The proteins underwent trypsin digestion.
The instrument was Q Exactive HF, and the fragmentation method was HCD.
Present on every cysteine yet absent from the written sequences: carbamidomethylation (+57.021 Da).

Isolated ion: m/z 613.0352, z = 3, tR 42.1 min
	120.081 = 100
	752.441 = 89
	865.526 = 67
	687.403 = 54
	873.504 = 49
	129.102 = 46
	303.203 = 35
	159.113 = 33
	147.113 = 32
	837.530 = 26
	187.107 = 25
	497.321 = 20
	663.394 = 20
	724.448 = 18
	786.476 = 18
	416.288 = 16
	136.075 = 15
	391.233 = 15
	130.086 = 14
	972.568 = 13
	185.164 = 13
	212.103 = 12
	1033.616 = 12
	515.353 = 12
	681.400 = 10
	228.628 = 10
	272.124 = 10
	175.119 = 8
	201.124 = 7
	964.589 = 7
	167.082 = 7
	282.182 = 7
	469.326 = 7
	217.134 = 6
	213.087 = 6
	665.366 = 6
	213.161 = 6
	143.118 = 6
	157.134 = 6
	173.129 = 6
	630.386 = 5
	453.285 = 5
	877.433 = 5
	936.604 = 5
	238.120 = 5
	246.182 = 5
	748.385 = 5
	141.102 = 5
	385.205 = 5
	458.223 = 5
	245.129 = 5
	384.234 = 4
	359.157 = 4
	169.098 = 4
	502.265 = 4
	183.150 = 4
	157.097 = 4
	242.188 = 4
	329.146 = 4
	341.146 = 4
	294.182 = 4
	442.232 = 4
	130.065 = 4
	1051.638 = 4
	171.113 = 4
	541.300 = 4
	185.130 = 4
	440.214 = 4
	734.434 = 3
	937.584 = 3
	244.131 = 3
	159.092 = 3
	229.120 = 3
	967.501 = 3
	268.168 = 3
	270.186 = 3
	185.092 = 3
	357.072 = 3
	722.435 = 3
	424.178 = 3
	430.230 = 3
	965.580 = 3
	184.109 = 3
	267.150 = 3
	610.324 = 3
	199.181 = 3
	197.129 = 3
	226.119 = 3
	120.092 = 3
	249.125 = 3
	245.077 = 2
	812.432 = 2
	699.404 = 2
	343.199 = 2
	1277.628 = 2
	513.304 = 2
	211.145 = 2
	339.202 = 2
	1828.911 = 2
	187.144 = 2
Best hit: RLNIPSALVSVGDVIGVK
Estimated probability: 0.99
Chemical formula: C82H145N23O24; Mass error: +0.3 ppm; Cleavages seen: 14 of 17; Measured neutral mass: 1836.084 Da
Interpreted peaks:
| m/z | ion |
|---|---|
| 147.113 | y(1) |
| 246.182 | y(2) |
| 303.203 | y(3) |
| 416.288 | y(4) |
| 515.353 | y(5) |
| 630.386 | y(6) |
| 687.403 | y(7) |
| 786.476 | y(8) |
| 873.504 | y(9) |
| 972.568 | y(10) |
| 384.234 | b(3) |
| 497.321 | b(4) |
| 681.400 | b(6) |
| 752.441 | b(7) |
| 865.526 | b(8) |
| 964.589 | b(9) |
| 1051.638 | b(10) |
| 129.102 | y(1)-H2O |
| 130.086 | y(1)-NH3 |
| 184.109 | b(3)-NH3^2 |
| 663.394 | b(6)-H2O |
| 734.434 | b(7)-H2O |
| 1033.616 | b(10)-H2O |
| 469.326 | a(4) |
| 724.448 | a(7) |
| 837.530 | a(8) |
| 936.604 | a(9) |
| 143.118 | int IG-CO |
| 157.097 | int VG |
| 157.134 | int AL-CO |
| 159.113 | int VS-CO |
| 167.082 | int PS-H2O |
| 169.098 | int VS-H2O |
| 171.113 | int IG |
| 183.150 | int IP-CO |
| 185.092 | int PS |
| 185.130 | int AL |
| 185.164 | int LV-CO |
| 187.107 | int VS |
| 211.145 | int IP |
| 213.161 | int LV |
| 226.119 | int SVG-H2O |
| 244.131 | int SVG |
| 272.124 | int VGD |
| 343.199 | int VSVG |
| 359.157 | int SVGD |
| 385.205 | int GDVI |